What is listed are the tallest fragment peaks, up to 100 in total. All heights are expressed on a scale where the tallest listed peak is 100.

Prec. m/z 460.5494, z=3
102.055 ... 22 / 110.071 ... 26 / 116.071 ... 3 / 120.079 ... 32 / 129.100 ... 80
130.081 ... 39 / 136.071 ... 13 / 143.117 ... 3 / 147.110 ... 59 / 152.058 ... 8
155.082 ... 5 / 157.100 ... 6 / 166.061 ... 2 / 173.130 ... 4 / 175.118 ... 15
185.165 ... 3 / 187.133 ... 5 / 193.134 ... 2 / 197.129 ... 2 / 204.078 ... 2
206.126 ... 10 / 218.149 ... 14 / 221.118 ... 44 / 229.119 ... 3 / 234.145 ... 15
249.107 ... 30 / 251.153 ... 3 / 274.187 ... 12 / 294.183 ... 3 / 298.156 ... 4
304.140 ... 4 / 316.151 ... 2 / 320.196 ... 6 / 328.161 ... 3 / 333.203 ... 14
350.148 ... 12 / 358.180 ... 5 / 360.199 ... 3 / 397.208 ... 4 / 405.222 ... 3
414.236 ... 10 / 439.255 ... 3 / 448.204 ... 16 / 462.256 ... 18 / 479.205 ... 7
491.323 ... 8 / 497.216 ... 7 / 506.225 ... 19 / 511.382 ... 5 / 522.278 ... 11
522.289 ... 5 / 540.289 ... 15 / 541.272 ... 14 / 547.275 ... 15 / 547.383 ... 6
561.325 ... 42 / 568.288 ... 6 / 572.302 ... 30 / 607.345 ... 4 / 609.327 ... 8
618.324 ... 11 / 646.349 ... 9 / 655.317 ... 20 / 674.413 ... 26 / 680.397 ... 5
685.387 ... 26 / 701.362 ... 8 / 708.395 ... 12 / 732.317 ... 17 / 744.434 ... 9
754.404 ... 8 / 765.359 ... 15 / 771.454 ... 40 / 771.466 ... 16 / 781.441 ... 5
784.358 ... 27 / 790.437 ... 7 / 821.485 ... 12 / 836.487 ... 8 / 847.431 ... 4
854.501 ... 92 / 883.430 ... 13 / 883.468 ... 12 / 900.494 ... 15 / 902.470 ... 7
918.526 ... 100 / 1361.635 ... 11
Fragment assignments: 175.12 y1 | 274.19 y2 | 206.13 y3 2+ | 540.29 y4 | 655.32 y5 | 328.16 y5 2+ | 784.36 y6 | 883.43 y7 | 350.15 b3 | 497.22 b4 | 249.11 b4 2+ | 522.28 y4-H2O | 479.21 b4-H2O | 102.06 imm(E) | 110.07 imm(H) | 120.08 imm(F)
Likeliest peptide: [Gln->pyro-Glu]-QHTFVEDEHVR (confident, 99%)
Elemental formula: C60H86N18O20; Matched intensity: 20%; Bonds covered: 8 of 10; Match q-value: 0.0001; Neutral mass: 1378.626 Da

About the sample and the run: Proteins were cut into peptides with trypsin.